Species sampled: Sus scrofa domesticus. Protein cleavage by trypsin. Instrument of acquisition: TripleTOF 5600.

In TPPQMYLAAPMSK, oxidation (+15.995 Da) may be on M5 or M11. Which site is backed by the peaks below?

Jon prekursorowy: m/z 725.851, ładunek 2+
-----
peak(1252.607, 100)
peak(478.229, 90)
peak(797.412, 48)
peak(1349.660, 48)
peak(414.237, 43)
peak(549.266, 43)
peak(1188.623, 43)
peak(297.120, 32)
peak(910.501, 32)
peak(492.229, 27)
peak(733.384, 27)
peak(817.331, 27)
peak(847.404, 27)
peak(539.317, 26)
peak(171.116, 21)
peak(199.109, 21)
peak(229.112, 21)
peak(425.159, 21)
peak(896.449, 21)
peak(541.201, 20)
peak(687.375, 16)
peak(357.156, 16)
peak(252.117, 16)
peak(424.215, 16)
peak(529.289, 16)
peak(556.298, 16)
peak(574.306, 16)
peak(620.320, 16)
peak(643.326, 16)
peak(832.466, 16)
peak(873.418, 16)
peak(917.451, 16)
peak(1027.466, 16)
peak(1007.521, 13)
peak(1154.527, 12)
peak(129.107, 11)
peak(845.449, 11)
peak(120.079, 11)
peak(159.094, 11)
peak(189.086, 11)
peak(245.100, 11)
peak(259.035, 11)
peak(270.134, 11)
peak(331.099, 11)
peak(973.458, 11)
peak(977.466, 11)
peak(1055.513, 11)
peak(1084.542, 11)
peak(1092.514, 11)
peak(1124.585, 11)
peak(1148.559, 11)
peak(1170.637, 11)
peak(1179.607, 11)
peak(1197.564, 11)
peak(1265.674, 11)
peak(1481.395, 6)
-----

The peptide is TPPQMYLAAPM[Oxidation]SK, with the modification on M11. Looking at y4 at 478.229, y5 at 549.266 and y7 at 733.384, the match is with M11, not with M5.

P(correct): 90%
Annotated peaks: 1252.607 [y11]; 478.229 [y4]; 1349.660 [y12]; 549.266 [y5]; 733.384 [y7]; 199.109 [b2]; 896.449 [y8]; 357.156 [int. PQM]; 424.215 [b4]